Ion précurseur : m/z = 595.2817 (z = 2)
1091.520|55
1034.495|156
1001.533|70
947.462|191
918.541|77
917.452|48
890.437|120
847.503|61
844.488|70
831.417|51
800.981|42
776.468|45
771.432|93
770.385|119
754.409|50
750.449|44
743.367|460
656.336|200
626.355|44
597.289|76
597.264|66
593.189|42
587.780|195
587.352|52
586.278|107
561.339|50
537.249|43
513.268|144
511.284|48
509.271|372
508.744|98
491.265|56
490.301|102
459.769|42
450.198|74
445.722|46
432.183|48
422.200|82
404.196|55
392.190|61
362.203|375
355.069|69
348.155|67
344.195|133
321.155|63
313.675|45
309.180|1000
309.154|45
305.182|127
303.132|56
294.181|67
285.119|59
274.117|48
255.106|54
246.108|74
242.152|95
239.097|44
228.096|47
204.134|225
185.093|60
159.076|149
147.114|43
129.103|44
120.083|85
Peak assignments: 147.114 [y1]; 204.134 [y2]; 305.182 [y3]; 362.203 [y4]; 509.271 [y5]; 656.336 [y6]; 770.385 [y7]; 917.452 [y8]; 129.103 [y1-H2O]; 344.195 [y4-H2O]; 491.265 [y5-H2O]; 255.106 [b4-H2O]; 586.278 [precursor-H2O²⁺]; 120.083 [F immonium]
Proposed sequence: AGSGFNFFGTGK 99%
Elemental formula: C55H76N14O16; Calculated mass: 1188.5564 Da; Precursor error: -6.3 ppm; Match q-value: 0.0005; Protein match: Uncharacterized protein (CHLRE_02g081250v5, A0A2K3E0L8); Residues: 442-453; Precursor neutral mass: 1188.549 Da; Order taken from the database: A1-G4

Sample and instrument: Species: Chlamydomonas reinhardtii. Sample details: strain: CC-503 cw92 mt+; material: cells; extract: nuclear proteins; medium: TAP medium; time: 24 h. The protein sample was treated with trypsin for digestion. MS/MS acquired on maXis.